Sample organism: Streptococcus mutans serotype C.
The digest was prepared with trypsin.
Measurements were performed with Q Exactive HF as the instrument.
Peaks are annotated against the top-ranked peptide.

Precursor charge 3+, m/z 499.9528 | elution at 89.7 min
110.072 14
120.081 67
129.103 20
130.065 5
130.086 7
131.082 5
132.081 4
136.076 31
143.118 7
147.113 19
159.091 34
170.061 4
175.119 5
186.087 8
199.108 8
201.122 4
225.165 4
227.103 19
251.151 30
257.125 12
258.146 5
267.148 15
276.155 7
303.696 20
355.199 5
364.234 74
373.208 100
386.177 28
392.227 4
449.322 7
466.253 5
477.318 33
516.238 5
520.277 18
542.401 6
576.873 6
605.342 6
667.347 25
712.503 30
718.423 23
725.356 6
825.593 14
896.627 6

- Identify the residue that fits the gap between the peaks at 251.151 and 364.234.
  The interval measures 113.083 and matches leucine or isoleucine (L/I), residue mass 113.084.

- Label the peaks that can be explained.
  y1 +K	147.113
y2 +E	276.155
y3 +P	373.208
y4 +F	520.277
y5 +F	667.347
b2 +LH	251.151
b3 +L	364.234
b4 +I	477.318
b7 +PSG	718.423
y1-18	129.103
y1-17	130.086
y2-18	258.146
y3-18	355.199
a4	449.322
PE-28 internal	199.108
PE internal	227.103
immonium H	110.072
immonium F	120.081

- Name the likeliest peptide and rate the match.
  LHLIPSGIFFPEK, 99%

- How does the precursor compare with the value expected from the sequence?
  The computed m/z is 499.9537; the error is therefore -1.7 ppm.

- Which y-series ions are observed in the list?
  y1, y2, y3, y4 and y5.

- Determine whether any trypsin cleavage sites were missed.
  None.

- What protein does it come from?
  Adenylosuccinate synthetase (purA, Q8DW14), residues 52 to 64.